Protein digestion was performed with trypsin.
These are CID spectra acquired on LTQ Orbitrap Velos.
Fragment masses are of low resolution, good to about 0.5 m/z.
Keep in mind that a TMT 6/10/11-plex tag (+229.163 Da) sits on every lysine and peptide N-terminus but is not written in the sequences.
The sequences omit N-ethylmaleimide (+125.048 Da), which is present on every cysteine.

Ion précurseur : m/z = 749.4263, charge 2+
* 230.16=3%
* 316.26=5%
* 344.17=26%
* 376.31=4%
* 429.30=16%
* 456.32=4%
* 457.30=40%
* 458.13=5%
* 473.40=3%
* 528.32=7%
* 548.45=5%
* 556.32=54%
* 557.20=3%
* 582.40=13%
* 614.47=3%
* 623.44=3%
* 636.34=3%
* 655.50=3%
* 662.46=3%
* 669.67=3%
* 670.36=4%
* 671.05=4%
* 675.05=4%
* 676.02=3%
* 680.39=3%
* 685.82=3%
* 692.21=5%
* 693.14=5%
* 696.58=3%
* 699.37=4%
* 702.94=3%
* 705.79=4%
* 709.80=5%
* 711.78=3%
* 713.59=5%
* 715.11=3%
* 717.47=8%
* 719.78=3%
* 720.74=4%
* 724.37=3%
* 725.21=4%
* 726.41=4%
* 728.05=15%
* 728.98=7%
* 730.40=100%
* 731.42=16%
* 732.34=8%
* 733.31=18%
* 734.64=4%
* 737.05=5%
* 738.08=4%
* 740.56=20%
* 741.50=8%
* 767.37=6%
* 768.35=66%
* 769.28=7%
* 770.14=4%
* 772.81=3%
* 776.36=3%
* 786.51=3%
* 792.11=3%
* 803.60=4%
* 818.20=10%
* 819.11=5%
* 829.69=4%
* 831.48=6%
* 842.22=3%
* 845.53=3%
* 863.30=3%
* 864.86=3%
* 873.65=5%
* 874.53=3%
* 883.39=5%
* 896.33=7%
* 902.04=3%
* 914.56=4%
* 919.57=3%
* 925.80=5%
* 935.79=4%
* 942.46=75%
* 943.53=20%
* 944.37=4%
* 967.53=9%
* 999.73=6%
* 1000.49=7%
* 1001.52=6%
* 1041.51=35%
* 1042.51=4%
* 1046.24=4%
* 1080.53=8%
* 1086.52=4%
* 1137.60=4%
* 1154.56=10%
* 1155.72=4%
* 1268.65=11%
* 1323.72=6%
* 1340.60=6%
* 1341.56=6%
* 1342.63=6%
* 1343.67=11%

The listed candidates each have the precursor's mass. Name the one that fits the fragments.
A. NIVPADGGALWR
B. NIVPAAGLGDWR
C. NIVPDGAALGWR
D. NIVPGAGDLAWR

Option: C; peptide: NIVPDGAALGWR. The counts of b and y ions that match are 11 for A, 11 for B, 14 for C and 10 for D.

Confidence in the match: confident, 99%
Annotation: a1+ = 316.26; b1+ = 344.17; a2+ = 429.30; b2+ = 457.30; b2+ isotope = 458.13; a3+ = 528.32; b3+ = 556.32; b3+ isotope = 557.20; b4-NH3+ = 636.34; y7+ = 730.40; y7+ isotope = 731.42; prec-H2O++ = 740.56; b5+ = 768.35; b5+ isotope = 769.28; y9+ = 942.46; y9+ isotope = 943.53; b8+ = 967.53; y10+ = 1041.51; y10+ isotope = 1042.51; b9+ = 1080.53; y11+ = 1154.56; y11+ isotope = 1155.72; b11+ = 1323.72